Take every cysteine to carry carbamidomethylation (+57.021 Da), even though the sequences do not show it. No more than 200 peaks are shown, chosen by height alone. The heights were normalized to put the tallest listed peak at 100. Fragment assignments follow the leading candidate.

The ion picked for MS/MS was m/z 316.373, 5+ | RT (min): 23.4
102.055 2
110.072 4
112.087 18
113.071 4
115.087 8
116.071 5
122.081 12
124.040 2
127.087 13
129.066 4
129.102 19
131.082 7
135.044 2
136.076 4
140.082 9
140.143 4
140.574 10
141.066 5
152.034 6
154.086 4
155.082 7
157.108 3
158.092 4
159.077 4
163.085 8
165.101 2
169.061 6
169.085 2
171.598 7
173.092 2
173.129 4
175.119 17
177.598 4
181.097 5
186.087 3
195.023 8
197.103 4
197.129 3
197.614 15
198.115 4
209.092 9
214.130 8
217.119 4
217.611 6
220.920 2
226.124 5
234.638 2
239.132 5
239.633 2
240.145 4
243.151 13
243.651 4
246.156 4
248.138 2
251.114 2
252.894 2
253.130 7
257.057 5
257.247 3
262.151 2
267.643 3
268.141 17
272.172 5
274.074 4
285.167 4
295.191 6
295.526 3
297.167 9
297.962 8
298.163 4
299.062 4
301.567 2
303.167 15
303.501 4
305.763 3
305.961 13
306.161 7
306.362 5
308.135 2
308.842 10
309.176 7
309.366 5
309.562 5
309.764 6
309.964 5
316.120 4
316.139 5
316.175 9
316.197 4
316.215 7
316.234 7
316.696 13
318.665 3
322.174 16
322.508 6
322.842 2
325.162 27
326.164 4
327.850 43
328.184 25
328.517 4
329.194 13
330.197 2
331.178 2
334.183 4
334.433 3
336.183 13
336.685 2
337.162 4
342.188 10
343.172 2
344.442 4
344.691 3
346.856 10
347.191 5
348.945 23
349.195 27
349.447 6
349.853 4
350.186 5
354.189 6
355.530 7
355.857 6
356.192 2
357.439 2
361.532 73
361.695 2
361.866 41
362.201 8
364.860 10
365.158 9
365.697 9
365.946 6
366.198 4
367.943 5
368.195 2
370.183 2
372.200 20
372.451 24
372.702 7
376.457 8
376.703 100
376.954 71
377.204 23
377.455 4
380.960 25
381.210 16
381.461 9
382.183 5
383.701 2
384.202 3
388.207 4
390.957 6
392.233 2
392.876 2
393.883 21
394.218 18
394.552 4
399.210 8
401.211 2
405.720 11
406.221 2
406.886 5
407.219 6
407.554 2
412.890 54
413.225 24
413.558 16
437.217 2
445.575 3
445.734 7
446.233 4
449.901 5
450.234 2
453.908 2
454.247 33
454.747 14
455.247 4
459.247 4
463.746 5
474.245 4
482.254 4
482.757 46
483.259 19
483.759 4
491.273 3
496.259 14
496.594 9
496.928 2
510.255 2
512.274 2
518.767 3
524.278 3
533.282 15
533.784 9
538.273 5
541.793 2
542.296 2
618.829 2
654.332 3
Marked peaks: 175.119 = y1; 272.172 = y2; 329.194 = y3; 165.101 = y3^2+; 243.151 = y4^2+; 336.183 = y6^2+; 308.842 = y8^3+; 491.273 = y9^2+; 327.850 = y9^3+; 541.793 = y10^2+; 361.532 = y10^3+; 393.883 = y11^3+; 618.829 = y12^2+; 412.890 = y12^3+; 248.138 = y12^5+; 186.087 = b2; 342.188 = b3; 171.598 = b3^2+; 399.210 = b4; 496.259 = b5; 654.332 = b7; 454.247 = b9^2+; 303.167 = b9^3+; 482.757 = b10^2+; 322.174 = b10^3+; 157.108 = y1-18; 234.638 = y4-17^2+; 405.720 = y7-17^2+; 533.282 = y10-17^2+; 169.061 = b2-17; 325.162 = b3-17; 163.085 = b3-17^2+; 382.183 = b4-17; 318.665 = b7-18^2+; 445.734 = b9-17^2+; 474.245 = b10-17^2+; 538.273 = b11-18^2+; 158.092 = a2; 343.172 = int. RGE; 102.055 = imm E; 112.087 = imm R-17; 243.651 = y4^2+ isotope; 303.501 = b9^3+ isotope; 309.176 = y8^3+ isotope; 322.508 = b10^3+ isotope; 322.842 = b10^3+ 2nd isotope; 326.164 = b3-17 isotope; 328.184 = y9^3+ isotope; 328.517 = y9^3+ 2nd isotope; 330.197 = y3 isotope; 336.685 = y6^2+ isotope; 361.866 = y10^3+ isotope; 362.201 = y10^3+ 2nd isotope; 394.218 = y11^3+ isotope; 394.552 = y11^3+ 2nd isotope; 406.221 = y7-17^2+ isotope; 413.225 = y12^3+ isotope; 413.558 = y12^3+ 2nd isotope; 446.233 = b9-17^2+ isotope; 454.747 = b9^2+ isotope; 455.247 = b9^2+ 2nd isotope; 483.259 = b10^2+ isotope; 483.759 = b10^2+ 2nd isotope; 533.784 = y10-17^2+ isotope; 542.296 = y10^2+ isotope
Candidate: GQRGPTGPRGERGPR
P(correct): 0.99
Chemical formula: C63H108N28O20 | Calculated mass: 1576.8295 Da | Protein: Collagen alpha-1(V) chain (COL5A1, P20908) | Residues: 910-924 | Protein's organism: Homo sapiens | Neutral mass: 1576.829 Da

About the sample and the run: Species sampled: Homo sapiens. Archaeological human dental calculus was analysed by shotgun proteomics to detect the milk whey protein beta-lactoglobulin as a direct, species-specific biomarker of dairy consumption. Individuals from many historic populations spanning the Bronze Age to the 19th century were surveyed. This dataset holds the Q Exactive runs of calculus extracts together with extraction and instrument blanks. Sample conditions: method: Q Exactive, nanoUPLC C18, data-dependent MS/MS; material: archaeological dental calculus; extract: FASP tryptic peptides. Proteins were digested with trypsin. The fragmentation method was HCD.